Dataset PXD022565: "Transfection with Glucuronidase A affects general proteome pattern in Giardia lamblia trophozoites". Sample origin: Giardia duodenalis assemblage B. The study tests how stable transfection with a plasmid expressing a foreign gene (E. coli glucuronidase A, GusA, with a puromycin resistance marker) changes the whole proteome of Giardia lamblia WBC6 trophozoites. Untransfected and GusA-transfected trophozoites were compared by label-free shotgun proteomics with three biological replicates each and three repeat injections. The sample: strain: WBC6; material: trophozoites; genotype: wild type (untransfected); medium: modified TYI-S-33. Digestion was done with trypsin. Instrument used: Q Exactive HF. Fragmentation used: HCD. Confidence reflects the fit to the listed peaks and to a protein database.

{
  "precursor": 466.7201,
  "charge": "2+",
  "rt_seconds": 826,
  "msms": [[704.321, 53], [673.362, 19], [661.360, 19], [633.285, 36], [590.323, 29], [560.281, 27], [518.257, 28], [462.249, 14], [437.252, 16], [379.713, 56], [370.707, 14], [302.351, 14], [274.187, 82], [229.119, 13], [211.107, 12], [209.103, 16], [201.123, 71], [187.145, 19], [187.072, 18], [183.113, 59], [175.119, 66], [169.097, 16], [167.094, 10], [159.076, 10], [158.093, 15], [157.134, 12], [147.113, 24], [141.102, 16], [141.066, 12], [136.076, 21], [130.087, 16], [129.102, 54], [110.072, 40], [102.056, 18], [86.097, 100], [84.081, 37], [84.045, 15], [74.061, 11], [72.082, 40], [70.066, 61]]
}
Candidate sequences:
  EVADEDVR, probability 99%
Modified residues: none | Molecular formula: C37H61N11O17 | Error: +1.0 ppm | Intensity explained: 37% | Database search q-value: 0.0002 | From protein: LSU ribosomal protein L18AE (QR46_4148, A0A132NPC7) | Location: 157-164 | Species: Giardia duodenalis
Fragment matches: imm. V 72.082, imm. E-H2O 84.045, a1 102.056, y1-NH3 158.093, y1 175.119, a2 201.123, b2-H2O 211.107, b2 229.119, y2 274.187, y4 518.257, y5 633.285, y6 704.321